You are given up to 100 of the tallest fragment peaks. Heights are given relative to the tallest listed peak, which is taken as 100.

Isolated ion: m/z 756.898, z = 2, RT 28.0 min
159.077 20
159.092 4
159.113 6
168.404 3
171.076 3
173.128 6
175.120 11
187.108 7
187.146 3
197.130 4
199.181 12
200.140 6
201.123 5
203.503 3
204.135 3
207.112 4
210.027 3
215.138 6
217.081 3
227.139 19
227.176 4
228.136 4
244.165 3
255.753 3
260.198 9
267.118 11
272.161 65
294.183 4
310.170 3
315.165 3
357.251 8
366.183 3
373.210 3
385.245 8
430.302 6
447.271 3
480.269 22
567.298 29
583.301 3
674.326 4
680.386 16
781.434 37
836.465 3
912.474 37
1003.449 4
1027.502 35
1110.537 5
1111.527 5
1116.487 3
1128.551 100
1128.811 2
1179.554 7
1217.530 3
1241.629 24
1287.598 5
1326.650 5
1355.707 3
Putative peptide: SALITDMTISPHAR - very strong, 99%
Molecular formula: C64H109N19O21S | Bonds covered: 10 of 13 | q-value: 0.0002 | Neutral mass: 1511.781 Da
Annotation: 159.077 (b2) | 173.128 (internal IS-CO) | 175.120 (y1) | 187.146 (internal IT-CO) | 197.130 (internal IT-H2O) | 199.181 (internal LI-CO) | 201.123 (internal IS) | 215.138 (internal IT) | 217.081 (internal TD) | 227.176 (internal LI) | 244.165 (a3) | 272.161 (b3) | 357.251 (a4) | 385.245 (b4) | 480.269 (y4) | 567.298 (y5) | 680.386 (y6) | 781.434 (y7) | 912.474 (y8) | 1027.502 (y9) | 1110.537 (y10-H2O) | 1111.527 (y10-NH3) | 1128.551 (y10) | 1241.629 (y11)

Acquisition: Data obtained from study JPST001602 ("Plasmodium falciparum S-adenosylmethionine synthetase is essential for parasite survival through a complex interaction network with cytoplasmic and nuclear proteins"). Sample details: organism: Plasmodium falciparum; strain: NF54; extract: streptavidin pull-down of biotinylated proteins; method: nanoLC-MS/MS Orbitrap Exploris 480 DDA positive mode. Digestion was done with trypsin. Acquired with HCD fragmentation.